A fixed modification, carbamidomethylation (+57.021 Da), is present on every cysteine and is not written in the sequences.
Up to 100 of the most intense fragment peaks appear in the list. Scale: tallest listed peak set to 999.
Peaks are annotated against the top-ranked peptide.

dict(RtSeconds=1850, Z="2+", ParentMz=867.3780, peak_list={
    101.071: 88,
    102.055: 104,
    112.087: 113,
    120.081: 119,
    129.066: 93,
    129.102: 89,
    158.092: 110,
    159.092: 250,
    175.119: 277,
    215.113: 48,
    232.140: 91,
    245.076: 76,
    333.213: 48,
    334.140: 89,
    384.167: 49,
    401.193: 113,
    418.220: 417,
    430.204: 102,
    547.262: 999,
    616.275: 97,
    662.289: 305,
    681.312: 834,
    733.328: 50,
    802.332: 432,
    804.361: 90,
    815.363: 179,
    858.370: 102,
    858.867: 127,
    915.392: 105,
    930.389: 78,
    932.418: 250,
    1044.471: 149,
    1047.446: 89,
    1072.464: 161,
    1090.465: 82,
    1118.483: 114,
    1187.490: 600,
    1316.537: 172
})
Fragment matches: y1 = 175.119; y2 = 232.140; y3 = 418.220; y4 = 547.262; y5 = 662.289; y6 = 733.328; y7 = 804.361; y8 = 932.418; y9 = 1047.446; y10 = 1118.483; y12(2+) = 681.312; b2 = 129.066; b8 = 802.332; b9 = 930.389; b11 = 1072.464; b12 = 1187.490; b13 = 1316.537; y1-17 = 158.092; y2-17 = 215.113; y3-17 = 401.193; y8-17 = 915.392; a2 = 101.071; a11 = 1044.471; precursor-18(2+) = 858.370; precursor-17(2+) = 858.867; int ED = 245.076; int DSRA = 430.204; imm E = 102.055; imm R-17 = 112.087; imm W = 159.092
Top candidate: GAEDSRADQAAN(deam)EWGR
Confidence: 99%
Mods: deamidation on N12
Molecular formula: C69H104N24O29
Monoisotopic mass: 1732.7401 Da
Precursor error: +0.8 ppm
Matched intensity: 90%
Cleavages seen: 12 of 15
Residues the ladder does not order: G1-A2, E3-D4, S5-R6

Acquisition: The sample comes from Equus caballus. Experimental condition: material: synovial fluid; extract: ProteoMiner depleted. Digestion protease: trypsin. Run on Q Exactive.